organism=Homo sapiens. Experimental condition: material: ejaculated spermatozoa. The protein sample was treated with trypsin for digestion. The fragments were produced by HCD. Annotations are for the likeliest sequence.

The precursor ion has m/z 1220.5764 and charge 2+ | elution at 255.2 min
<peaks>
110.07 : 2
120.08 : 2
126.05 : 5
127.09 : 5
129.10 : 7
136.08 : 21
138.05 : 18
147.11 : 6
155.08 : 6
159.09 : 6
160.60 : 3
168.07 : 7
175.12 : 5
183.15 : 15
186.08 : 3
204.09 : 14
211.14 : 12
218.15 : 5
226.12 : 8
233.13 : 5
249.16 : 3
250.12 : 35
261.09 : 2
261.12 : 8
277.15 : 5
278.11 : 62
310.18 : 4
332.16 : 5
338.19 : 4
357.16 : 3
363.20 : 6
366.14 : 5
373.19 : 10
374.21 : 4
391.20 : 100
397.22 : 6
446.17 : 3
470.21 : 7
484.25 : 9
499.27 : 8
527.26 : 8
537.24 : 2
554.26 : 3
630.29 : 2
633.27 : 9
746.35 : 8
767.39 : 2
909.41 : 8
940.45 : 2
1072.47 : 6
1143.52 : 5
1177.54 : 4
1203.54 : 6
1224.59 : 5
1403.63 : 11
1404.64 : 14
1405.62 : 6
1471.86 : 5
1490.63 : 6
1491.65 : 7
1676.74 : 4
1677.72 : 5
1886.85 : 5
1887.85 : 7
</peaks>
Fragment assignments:
mz,ion
147.11,y1
310.18,y2
470.21,y3
633.27,y4
746.35,y5
909.41,y6
1072.47,y7
1143.52,y8
1403.63,y10
1676.74,y12
1886.85,y14
278.11,b2
391.20,b3
554.26,b4
129.10,y1-H2O
261.09,b2-NH3
373.19,b3-H2O
537.24,b4-NH3
250.12,a2
363.20,a3
183.15,int. PI-CO
211.14,int. PI
233.13,int. YP-CO
249.16,int. YL-CO
261.12,int. YP
277.15,int. YL
332.16,int. PYA
374.21,int. LYP
397.22,int. PIW
484.25,int. PIWS
136.08,imm. Y
159.09,imm. W
1404.64,y10 iso1
1887.85,y14 iso1
Best hit: NYLYPIWSPYAYYLYC(cam)YK 99%
Molecular formula: C123H158N22O29S | Protein: Ornithine decarboxylase antizyme 3 (OAZ3, Q9UMX2) | Order not fixed by the main ion series: N1-Y2, P5-I6, W7-S8, P9-Y10